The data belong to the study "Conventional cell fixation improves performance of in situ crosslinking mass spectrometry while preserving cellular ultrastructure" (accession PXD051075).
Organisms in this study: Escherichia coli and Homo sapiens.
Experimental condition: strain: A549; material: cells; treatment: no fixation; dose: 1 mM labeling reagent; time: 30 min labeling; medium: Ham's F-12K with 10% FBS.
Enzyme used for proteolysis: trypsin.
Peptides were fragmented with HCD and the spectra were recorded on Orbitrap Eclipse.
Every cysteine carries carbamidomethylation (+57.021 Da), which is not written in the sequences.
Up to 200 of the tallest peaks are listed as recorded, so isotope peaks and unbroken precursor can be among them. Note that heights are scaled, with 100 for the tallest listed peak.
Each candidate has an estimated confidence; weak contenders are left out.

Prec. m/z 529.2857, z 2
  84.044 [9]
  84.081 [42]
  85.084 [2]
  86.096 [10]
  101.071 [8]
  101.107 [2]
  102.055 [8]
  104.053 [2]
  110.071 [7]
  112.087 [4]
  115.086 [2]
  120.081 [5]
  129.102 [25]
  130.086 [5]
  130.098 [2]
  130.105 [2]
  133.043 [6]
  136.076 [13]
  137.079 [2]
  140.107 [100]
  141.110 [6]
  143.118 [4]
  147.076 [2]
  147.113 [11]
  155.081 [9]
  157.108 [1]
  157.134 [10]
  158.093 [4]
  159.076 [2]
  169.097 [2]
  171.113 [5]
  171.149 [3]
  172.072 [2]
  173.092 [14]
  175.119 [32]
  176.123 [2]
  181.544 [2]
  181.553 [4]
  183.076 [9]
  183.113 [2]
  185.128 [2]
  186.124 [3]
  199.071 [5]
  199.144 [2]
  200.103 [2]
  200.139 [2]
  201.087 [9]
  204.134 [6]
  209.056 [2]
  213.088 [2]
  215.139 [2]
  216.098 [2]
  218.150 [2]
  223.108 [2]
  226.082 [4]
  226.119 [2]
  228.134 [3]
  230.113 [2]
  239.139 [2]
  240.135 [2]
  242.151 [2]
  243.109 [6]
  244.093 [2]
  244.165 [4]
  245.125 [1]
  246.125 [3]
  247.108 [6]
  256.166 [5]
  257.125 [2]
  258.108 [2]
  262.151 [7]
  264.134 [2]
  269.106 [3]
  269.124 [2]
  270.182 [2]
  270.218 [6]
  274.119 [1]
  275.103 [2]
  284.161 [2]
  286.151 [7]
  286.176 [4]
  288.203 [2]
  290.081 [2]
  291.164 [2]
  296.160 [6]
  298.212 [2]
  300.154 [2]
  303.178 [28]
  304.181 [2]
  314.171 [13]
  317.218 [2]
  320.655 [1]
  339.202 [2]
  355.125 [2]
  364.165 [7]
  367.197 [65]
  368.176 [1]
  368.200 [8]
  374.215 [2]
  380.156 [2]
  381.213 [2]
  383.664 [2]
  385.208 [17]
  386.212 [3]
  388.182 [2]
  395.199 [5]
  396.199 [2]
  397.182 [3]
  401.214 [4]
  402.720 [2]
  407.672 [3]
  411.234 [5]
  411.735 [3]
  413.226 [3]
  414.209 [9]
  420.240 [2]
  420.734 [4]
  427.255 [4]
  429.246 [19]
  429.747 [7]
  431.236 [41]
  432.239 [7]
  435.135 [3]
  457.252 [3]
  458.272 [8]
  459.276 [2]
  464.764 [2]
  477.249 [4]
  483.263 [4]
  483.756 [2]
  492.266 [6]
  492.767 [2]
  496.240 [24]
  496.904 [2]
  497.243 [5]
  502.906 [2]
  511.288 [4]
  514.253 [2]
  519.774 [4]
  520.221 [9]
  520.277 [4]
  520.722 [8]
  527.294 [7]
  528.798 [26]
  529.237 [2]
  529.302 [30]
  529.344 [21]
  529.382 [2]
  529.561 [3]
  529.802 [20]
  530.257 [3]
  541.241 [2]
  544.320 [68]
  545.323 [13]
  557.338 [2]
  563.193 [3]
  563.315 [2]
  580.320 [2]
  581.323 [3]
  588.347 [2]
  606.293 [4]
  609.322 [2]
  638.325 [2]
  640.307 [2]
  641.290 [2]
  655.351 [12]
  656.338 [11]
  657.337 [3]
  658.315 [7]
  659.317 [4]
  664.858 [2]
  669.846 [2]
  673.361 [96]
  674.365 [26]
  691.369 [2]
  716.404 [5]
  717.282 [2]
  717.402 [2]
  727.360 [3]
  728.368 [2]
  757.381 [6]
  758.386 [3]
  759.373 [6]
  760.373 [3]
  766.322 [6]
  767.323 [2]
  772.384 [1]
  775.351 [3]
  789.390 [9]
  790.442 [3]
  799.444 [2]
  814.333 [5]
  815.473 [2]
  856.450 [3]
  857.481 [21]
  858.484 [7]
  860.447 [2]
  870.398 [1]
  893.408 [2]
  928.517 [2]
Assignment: EAK[Propionyl]ELQQR
Confidence: 90%
Chemical formula: C44H76N14O16; Cleavages seen: 7 of 7; Source protein: Plectin (PLEC, Q15149); Protein's organism: Homo sapiens; Precursor neutral mass: 1056.557 Da; Stretches of unproven order: none
Peak annotations: [(175.119, "y1"), (303.178, "y2"), (431.236, "y3"), (544.320, "y4"), (673.361, "y5"), (857.481, "y6"), (429.246, "y6^2"), (928.517, "y7"), (464.764, "y7^2"), (201.087, "b2"), (385.208, "b3"), (514.253, "b4"), (314.171, "b5^2"), (157.108, "y1-H2O"), (158.093, "y1-NH3"), (286.151, "y2-NH3"), (413.226, "y3-H2O"), (414.209, "y3-NH3"), (527.294, "y4-NH3"), (655.351, "y5-H2O"), (656.338, "y5-NH3"), (420.240, "y6-H2O^2"), (420.734, "y6-NH3^2"), (183.076, "b2-H2O"), (367.197, "b3-H2O"), (496.240, "b4-H2O"), (609.322, "b5-H2O"), (102.055, "a1"), (173.092, "a2"), (242.151, "internal-LQ"), (256.166, "internal-AK[Propionyl]"), (257.125, "internal-QQ"), (427.255, "internal-K[Propionyl]EL"), (84.044, "immonium E-H2O"), (86.096, "immonium L/I"), (101.071, "immonium Q"), (112.087, "immonium R-NH3"), (176.123, "y1 M+1"), (304.181, "y2 M+1"), (368.200, "b3-H2O M+1"), (386.212, "b3 M+1"), (429.747, "y6^2 M+1"), (432.239, "y3 M+1"), (497.243, "b4-H2O M+1"), (545.323, "y4 M+1"), (657.337, "y5-NH3 M+1"), (674.365, "y5 M+1"), (858.484, "y6 M+1")]